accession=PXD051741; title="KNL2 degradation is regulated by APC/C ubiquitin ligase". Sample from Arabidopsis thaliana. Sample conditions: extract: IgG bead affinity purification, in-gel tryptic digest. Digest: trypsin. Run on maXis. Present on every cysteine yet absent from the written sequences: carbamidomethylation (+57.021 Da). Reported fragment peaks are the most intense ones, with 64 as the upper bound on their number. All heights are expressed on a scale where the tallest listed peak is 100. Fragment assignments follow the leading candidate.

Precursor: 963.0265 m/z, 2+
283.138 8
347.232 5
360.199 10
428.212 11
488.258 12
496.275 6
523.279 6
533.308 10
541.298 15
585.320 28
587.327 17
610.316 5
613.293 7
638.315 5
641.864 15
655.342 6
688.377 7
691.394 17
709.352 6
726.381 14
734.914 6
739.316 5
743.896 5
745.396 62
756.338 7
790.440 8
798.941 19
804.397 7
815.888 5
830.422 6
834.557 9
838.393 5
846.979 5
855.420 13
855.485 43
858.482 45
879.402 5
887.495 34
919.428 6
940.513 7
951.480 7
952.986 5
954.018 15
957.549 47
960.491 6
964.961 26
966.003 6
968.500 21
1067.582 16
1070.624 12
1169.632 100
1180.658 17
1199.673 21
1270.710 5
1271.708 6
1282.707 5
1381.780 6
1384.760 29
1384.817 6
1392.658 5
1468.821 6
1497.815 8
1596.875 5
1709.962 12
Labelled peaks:
ion	m/z
y3	360.199
y4	488.258
y5	587.327
y6	688.377
y7	745.396
y8	858.482
y9	957.549
y10	1070.624
y11	1199.673
y12	1270.710
y13	1384.760
b4	428.212
b5	541.298
b6	655.342
b7	726.381
b8	855.420
b9	968.500
b10	1067.582
b11	1180.658
y9-NH3	940.513
b6-NH3	638.315
b7-NH3	709.352
b8-NH3	838.393
b9-NH3	951.480
p-H2O++	954.018
y12 isotope	1271.708
Candidate peptides:
1. LADQLNAEIVLGTVQNAR	high
Modifications: none; Precursor error: +0.3 ppm; Matched intensity: 48%; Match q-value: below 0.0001; Observed mass: 1924.038 Da